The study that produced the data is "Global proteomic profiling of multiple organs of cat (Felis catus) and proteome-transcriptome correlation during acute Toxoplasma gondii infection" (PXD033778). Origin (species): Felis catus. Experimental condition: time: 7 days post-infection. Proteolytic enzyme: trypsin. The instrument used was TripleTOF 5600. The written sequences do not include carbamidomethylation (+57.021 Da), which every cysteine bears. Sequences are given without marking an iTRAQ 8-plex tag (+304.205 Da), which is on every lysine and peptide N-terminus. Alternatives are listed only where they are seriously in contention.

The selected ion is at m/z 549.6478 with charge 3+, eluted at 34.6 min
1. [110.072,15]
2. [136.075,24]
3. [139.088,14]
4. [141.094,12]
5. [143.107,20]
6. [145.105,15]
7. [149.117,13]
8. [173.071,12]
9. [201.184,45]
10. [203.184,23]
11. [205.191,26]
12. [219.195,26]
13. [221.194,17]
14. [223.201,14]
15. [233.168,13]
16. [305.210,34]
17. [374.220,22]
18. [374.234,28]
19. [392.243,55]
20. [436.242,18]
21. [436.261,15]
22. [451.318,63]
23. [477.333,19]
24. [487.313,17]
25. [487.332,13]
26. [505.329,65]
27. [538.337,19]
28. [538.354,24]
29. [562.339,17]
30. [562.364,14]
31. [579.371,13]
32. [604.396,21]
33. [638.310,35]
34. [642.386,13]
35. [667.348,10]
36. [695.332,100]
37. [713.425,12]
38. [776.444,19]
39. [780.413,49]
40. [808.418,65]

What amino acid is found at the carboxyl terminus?
Residue: lysine (K).

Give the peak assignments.
305.210 → cleaved tag
436.261 → b1
451.318 → y1
505.329 → y6^2+
562.339 → y2-NH3
579.371 → y2
638.310 → b3
695.332 → b4
808.418 → b5

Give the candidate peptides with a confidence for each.
MSDGLFLQK (confidence 0.99)

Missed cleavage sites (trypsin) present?
None present.